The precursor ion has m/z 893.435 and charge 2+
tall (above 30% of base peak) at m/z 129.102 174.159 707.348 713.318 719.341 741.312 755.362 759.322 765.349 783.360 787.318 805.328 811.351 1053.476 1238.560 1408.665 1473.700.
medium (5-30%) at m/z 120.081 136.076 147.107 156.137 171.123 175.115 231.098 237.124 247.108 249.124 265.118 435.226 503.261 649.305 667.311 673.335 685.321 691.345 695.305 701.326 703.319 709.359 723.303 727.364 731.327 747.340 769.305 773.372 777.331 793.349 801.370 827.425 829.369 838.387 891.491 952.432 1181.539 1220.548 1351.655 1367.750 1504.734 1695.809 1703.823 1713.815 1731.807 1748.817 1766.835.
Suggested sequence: YTIGLGQTNMGFVNDR (99%)
PTMs: none; Calculated monoisotopic mass: 1784.8516 Da; Matched intensity: 24%; Bond coverage: 10 of 15; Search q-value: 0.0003; Neutral mass: 1784.855 Da
Fragment assignments:
120.081  imm. F
136.076  imm. Y
237.124  a2
247.108  b2-H2O
265.118  b2
435.226  b4
503.261  y4
707.348  y6
838.387  y7
952.432  y8
1053.476  y9
1181.539  y10
1220.548  y11-H2O
1238.560  y11
1351.655  y12
1408.665  y13
1504.734  y14-NH3

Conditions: The digesting enzyme was trypsin.